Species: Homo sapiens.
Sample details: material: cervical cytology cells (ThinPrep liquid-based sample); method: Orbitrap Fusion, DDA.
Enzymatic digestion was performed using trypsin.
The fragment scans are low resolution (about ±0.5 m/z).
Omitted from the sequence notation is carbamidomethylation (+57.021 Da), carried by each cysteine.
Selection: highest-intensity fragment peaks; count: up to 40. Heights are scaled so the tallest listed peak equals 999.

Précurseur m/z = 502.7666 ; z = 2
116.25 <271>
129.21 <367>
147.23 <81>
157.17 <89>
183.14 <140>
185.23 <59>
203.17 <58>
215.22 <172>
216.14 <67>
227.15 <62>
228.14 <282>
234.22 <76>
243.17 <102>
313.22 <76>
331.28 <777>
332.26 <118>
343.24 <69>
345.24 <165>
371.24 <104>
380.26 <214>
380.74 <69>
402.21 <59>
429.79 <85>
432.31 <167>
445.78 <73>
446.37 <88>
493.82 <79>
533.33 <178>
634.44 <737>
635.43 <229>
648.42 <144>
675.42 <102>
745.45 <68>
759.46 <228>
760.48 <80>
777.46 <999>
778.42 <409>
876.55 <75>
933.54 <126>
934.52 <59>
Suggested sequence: AGVE(me)TTTPSK
Certainty: very likely
Mods: methylation on E4
Chemical formula: C42H73N11O17
Bonds covered: 9 of 9
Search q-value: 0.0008
Ions assigned: 777.46 = y7; 331.28 = y3; 634.44 = y6; 778.42 = y7 13C; 129.21 = b2; 228.14 = b3; 635.43 = y6 13C; 759.46 = y7-18; 380.26 = y7-18(2+); 533.33 = y5; 432.31 = y4; 933.54 = y9; 371.24 = b4; 429.79 = y8-18(2+); 147.23 = y1; 493.82 = p-18(2+); 313.22 = y3-18; 234.22 = y2; 876.55 = y8; 343.24 = a4; 934.52 = y9 13C